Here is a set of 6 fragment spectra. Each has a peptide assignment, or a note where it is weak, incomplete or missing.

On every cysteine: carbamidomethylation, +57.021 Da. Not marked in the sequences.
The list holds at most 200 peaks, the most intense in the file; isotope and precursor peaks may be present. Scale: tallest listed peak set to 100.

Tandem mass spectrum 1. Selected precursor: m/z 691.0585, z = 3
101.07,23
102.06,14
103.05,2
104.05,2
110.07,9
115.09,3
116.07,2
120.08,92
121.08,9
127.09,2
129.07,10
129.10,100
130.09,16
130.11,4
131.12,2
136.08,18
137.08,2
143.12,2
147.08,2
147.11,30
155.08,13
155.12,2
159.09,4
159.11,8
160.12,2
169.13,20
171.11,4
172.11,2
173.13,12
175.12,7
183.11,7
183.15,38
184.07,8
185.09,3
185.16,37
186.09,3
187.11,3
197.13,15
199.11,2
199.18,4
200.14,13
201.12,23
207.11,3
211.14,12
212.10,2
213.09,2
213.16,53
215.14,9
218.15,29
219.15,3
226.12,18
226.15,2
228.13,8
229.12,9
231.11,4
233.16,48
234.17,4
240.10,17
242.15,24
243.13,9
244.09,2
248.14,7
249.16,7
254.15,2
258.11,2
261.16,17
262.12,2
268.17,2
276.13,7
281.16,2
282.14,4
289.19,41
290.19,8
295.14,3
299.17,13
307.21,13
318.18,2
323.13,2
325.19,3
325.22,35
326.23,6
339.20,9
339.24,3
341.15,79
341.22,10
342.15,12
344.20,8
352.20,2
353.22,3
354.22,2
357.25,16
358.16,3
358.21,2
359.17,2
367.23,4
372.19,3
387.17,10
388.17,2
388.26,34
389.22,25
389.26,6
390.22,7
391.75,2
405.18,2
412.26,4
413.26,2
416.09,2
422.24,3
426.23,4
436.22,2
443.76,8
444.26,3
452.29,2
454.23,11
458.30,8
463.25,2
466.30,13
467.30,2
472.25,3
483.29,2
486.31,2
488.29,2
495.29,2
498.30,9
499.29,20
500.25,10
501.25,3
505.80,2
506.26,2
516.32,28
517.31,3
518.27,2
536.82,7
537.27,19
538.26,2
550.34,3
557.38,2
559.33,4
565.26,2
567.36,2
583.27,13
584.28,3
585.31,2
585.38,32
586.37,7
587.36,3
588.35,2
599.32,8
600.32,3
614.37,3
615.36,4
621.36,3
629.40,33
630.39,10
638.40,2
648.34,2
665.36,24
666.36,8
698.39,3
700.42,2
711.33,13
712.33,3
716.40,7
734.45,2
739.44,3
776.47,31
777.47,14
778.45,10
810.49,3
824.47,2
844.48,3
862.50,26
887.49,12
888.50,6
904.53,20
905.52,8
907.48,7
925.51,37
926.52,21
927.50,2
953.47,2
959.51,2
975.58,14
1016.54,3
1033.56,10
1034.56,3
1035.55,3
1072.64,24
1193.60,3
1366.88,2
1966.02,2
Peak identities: none made
Proposed peptides: no reliable match
Neutral mass: 2070.154 Da

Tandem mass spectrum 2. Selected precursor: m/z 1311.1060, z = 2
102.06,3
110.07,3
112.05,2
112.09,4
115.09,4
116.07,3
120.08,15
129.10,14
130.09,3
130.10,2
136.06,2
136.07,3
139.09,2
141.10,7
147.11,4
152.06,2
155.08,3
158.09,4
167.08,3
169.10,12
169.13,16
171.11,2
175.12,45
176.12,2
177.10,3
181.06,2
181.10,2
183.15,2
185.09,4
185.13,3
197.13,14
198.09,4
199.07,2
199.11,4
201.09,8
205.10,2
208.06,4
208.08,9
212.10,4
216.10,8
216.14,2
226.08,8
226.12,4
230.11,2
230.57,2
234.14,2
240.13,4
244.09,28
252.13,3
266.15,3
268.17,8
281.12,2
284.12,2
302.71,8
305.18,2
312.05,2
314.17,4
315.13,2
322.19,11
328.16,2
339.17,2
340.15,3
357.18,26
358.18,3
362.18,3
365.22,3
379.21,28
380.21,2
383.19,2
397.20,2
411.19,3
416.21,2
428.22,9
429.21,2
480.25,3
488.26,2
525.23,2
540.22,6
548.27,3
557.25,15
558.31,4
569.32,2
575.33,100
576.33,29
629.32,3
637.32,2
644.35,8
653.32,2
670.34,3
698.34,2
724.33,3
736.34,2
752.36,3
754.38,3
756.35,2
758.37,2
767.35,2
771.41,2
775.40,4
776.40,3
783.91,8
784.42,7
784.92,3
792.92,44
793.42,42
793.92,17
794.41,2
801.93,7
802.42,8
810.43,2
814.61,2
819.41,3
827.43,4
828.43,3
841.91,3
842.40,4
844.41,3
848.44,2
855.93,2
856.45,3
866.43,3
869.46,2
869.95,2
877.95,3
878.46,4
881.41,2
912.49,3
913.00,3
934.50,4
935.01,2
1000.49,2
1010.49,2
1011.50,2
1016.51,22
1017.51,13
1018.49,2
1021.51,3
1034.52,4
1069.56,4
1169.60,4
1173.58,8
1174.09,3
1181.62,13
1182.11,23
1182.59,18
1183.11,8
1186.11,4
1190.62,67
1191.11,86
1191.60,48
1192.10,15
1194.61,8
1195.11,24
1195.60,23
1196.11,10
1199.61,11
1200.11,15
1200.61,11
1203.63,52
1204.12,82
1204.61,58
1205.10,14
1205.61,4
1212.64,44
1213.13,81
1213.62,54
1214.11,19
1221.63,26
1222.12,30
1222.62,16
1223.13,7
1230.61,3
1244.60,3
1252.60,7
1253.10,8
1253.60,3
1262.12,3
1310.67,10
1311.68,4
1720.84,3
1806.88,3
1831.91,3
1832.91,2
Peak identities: none made
Proposed peptides: unknown
Neutral mass: 2620.197 Da

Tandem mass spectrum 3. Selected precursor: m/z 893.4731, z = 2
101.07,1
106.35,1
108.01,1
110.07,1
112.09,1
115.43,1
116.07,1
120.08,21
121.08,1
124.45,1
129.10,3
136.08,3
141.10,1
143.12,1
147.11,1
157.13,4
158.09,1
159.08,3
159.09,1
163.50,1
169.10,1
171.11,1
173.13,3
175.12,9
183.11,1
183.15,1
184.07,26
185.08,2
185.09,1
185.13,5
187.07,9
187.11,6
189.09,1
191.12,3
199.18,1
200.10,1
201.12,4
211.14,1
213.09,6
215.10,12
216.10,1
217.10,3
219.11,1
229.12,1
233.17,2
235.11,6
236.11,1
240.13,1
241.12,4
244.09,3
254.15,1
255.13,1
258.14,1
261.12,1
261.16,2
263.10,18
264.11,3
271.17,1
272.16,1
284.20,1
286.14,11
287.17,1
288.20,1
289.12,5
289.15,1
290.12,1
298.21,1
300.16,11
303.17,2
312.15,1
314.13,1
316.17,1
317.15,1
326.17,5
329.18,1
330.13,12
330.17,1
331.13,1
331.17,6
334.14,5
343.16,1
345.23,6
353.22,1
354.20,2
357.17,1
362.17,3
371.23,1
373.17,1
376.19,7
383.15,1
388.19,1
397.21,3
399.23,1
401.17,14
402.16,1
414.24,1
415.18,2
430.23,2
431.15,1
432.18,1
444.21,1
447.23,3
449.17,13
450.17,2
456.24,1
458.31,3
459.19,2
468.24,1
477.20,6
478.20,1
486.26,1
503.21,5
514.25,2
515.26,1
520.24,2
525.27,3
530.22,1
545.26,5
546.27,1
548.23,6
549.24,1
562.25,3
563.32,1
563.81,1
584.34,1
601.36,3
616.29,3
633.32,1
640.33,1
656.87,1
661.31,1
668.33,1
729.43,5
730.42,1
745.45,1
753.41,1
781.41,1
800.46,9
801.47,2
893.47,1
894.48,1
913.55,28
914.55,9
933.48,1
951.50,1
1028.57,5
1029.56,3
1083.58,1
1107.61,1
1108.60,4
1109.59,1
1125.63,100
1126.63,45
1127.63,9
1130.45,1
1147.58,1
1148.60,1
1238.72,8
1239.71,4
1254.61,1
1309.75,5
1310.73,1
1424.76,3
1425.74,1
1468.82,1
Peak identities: none made
Proposed peptides: unassigned
Neutral mass: 1784.932 Da

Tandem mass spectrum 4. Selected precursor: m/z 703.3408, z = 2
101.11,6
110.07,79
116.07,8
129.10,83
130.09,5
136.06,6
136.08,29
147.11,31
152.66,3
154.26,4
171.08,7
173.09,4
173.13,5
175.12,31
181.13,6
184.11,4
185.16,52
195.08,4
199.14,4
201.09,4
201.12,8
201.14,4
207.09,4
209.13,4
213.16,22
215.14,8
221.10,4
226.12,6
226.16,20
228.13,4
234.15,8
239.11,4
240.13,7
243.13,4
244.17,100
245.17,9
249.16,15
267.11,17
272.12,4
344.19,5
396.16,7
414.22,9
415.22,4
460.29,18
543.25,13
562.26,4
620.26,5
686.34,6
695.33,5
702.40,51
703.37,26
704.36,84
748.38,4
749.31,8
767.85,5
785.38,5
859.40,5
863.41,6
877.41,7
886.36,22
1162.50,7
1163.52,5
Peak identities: 147.11 is y1 +K, 244.17 is y2 +P, 863.41 is y7, 414.22 is b3 +YLH, 543.25 is b4 +E, 1162.50 is b9, 129.10 is y1-H2O, 130.09 is y1-NH3, 226.16 is y2-H2O, 249.16 is a2, 101.11 is immonium K, 110.07 is immonium H, 136.08 is immonium Y, 245.17 is y2 13C, 415.22 is b3 13C
Proposed peptides:
#1 YLHEFKDNDPK [0.45]
#2 anything else [0.55]
Neutral mass: 1404.667 Da

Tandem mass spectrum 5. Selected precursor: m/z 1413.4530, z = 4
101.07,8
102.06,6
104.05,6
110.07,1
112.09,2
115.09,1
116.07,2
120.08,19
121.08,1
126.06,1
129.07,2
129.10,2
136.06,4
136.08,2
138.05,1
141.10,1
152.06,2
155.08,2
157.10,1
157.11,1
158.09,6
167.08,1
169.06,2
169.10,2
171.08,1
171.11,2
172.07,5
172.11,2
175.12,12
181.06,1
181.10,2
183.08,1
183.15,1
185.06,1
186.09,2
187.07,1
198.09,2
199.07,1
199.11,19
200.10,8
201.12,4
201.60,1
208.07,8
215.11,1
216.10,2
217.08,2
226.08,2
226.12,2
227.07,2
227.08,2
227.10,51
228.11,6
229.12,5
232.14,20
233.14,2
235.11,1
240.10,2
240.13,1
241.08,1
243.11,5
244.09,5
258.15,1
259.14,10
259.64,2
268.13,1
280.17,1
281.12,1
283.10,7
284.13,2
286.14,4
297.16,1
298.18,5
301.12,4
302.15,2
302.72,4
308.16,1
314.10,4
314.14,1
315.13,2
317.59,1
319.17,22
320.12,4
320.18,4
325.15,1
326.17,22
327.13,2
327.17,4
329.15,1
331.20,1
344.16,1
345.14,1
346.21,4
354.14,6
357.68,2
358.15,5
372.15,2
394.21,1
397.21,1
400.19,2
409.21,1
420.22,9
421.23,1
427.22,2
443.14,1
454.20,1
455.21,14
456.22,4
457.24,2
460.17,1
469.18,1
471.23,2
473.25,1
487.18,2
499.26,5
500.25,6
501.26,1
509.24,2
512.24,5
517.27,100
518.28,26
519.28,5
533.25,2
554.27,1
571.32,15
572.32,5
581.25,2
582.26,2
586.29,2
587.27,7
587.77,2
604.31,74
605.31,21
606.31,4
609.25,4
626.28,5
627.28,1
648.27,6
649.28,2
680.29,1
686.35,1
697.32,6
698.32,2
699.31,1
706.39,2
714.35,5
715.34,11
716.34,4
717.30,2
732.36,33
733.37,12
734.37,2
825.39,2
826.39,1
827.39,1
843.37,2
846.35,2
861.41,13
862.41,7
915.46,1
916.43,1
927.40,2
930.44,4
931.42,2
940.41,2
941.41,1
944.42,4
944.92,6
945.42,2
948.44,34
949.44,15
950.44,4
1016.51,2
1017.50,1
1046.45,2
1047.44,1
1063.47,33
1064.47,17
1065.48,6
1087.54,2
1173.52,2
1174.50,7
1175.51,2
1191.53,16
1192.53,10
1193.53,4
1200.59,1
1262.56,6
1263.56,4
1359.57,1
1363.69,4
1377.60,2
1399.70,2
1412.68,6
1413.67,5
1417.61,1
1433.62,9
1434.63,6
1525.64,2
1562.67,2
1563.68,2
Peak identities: none made
Proposed peptides: unassigned
Neutral mass: 5649.783 Da

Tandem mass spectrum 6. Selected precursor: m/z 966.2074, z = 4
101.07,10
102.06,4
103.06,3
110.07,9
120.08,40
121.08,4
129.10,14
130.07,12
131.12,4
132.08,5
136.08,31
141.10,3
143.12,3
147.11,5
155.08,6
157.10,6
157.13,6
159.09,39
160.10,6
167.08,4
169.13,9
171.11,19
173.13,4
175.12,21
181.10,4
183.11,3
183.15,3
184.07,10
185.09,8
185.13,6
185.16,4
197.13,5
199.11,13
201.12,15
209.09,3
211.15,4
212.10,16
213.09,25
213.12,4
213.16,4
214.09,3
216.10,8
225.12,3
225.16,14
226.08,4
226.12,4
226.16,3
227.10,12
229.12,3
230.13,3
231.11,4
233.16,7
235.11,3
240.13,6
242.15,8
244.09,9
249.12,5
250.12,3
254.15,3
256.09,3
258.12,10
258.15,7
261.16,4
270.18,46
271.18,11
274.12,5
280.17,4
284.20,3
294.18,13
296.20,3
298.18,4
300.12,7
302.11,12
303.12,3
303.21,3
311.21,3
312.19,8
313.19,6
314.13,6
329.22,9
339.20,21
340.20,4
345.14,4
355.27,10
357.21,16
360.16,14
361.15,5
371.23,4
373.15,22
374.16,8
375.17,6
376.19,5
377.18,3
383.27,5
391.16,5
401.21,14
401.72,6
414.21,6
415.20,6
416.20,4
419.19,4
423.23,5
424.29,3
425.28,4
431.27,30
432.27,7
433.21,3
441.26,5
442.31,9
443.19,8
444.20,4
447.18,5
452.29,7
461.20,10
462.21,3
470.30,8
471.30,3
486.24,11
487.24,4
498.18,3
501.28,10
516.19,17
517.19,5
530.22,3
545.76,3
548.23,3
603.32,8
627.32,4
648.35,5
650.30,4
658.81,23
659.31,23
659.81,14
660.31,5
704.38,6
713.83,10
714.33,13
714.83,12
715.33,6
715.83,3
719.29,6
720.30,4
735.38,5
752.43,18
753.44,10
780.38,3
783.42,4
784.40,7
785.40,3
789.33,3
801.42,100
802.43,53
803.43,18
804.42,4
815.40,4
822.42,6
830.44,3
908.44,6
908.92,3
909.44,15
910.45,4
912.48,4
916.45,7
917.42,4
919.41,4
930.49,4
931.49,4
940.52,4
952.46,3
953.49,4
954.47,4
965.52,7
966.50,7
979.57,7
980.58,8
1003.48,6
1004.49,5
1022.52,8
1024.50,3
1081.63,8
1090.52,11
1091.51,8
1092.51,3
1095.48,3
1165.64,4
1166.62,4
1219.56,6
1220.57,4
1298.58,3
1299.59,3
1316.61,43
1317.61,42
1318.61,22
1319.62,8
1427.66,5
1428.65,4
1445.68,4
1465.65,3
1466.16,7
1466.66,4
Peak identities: none made
Proposed peptides: no confident match
Neutral mass: 3860.800 Da

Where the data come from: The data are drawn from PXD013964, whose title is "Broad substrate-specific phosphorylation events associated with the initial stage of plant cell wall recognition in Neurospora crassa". Species: Neurospora crassa. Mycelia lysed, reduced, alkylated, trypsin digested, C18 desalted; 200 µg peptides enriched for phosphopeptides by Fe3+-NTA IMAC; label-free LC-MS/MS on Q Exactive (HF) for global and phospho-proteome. The protease used was trypsin.